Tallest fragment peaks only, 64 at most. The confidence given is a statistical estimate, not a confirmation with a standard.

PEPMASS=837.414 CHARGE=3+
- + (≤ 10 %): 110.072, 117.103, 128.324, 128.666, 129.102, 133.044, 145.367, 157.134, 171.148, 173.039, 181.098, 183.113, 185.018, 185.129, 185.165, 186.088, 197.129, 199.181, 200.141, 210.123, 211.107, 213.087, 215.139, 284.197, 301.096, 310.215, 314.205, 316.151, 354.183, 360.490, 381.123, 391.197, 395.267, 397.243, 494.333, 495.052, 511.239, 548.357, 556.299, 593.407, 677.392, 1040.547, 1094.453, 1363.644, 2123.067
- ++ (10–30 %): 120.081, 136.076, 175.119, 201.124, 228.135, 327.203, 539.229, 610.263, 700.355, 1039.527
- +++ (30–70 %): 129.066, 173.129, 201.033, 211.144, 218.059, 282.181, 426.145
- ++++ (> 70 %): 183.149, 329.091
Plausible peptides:
1) C(+39.99)GQPLALVVQVYC(+57.02)PLEGSPFHR	0.40
2) something unlisted	0.60
Fragment assignments:
175.119,y1
556.299,y4
700.355,y6
1039.527,y9
201.033,b2
329.091,b3
426.145,b4
539.229,b5
610.263,b6
173.039,a2
301.096,a3
157.134,internal LA-CO
183.149,internal PL-CO
185.129,internal LA
186.088,internal GQ
200.141,internal VQ-CO
211.144,internal PL
228.135,internal VQ
282.181,internal PLA
284.197,internal ALV
327.203,internal VVQ
391.197,internal QVY
395.267,internal PLAL
494.333,internal PLALV
593.407,internal PLALVV
110.072,imm. H
120.081,imm. F
133.044,imm. C(cam)
136.076,imm. Y

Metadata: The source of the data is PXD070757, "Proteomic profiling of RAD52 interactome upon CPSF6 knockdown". Organism(s): Homo sapiens. Sample conditions: strain: HEK293T; material: cells; genotype: control shRNA; extract: anti-FLAG immunoprecipitation. Peptides were produced with trypsin as the protease. Instrument used: Q Exactive. Fragmentation used: HCD.